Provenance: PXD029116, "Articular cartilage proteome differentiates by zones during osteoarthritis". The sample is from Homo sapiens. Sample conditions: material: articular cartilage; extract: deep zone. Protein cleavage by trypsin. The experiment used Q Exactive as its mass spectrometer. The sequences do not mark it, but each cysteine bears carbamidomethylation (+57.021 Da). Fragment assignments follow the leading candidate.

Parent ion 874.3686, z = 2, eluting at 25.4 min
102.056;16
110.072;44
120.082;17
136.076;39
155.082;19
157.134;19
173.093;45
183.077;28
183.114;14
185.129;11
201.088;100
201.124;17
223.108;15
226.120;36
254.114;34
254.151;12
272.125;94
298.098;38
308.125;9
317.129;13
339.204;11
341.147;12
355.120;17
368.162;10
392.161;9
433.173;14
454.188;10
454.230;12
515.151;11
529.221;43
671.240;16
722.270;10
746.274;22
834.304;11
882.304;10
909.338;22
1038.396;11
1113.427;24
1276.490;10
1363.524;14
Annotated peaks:
* 392.161 = y4
* 529.221 = y5
* 746.274 = y7
* 909.338 = y8
* 1113.427 = y10
* 1276.490 = y11
* 1363.524 = y12
* 201.088 = b2
* 272.125 = b3
* 183.077 = b2-H2O
* 254.114 = b3-H2O
* 454.230 = b5-H2O
* 102.056 = a1
* 173.093 = a2
* 157.134 = int AL-CO
* 183.114 = int LS-H2O
* 185.129 = int AL
* 201.124 = int LS
* 298.098 = int CH
* 308.125 = int SYG
* 317.129 = int CGV
* 355.120 = int GCH
* 368.162 = int YGF
* 454.188 = int HCGV
* 515.151 = int GCHC
* 110.072 = Imm-H
* 120.082 = Imm-F
* 136.076 = Imm-Y
Peptide matches:
#1 EAALSYGFYGCHCGVG, 99%
Chemical formula: C76H106N20O24S2 | Mass error: +5.5 ppm | Backbone bonds with an ion: 9 of 15 | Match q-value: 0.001 | Protein: Phospholipase A2, membrane associated (PLA2G2A, P14555) | Position in protein: 36-51 | Taxon: Homo sapiens